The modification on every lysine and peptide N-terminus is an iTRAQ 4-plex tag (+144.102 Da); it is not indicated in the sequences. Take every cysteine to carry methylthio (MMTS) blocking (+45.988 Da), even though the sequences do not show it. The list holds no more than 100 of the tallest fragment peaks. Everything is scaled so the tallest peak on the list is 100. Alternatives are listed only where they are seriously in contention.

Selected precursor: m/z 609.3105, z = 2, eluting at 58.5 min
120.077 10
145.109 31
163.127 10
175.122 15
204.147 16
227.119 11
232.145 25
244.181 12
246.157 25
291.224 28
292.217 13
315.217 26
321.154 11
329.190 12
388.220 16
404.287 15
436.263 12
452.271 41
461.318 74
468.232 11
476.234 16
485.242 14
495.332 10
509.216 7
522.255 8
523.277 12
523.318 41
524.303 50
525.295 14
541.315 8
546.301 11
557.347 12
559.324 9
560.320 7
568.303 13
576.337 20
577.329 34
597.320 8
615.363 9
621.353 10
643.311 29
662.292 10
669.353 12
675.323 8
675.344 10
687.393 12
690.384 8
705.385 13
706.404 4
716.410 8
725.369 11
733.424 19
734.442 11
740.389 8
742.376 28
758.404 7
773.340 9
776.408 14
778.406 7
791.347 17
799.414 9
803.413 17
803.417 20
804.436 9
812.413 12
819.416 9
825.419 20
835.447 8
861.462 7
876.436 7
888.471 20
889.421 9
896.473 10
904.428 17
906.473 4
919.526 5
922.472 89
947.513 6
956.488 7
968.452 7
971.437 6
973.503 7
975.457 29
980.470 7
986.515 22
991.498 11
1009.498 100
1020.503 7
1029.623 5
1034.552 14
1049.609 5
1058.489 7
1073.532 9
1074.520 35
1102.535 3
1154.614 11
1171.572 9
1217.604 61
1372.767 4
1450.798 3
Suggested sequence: SPM[Oxidation]VGTFYR (0.90)
Chemical formula: C52[13C]3H84N13[15N]O15S | Error: +2.6 ppm | Bond coverage: 6 of 8 | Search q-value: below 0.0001
Identified fragments:
120.08,F immonium
145.11,tag ion
175.12,y1
204.15,a1
232.15,b1
321.15,y2-NH3
329.19,b2
468.23,y3-NH3
476.23,b3
485.24,y3
643.31,y5
725.37,y6-NH3
742.38,y6
825.42,y7-CH4SO
889.42,y7
922.47,y8-CH4SO
968.45,y8-H2O
1217.60,parent

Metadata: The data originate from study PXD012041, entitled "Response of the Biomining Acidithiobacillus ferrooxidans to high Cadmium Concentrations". The specimen is from Acidithiobacillus ferrooxidans ATCC 53993. Sample details: strain: ATCC 53993; material: cells; itraq mix: control (114), adapted to 100 mM CdSO4 (115), 60 min shock in 75 mM CdSO4 (116). Digestion was done with trypsin. Note that the instrument was TripleTOF 5600.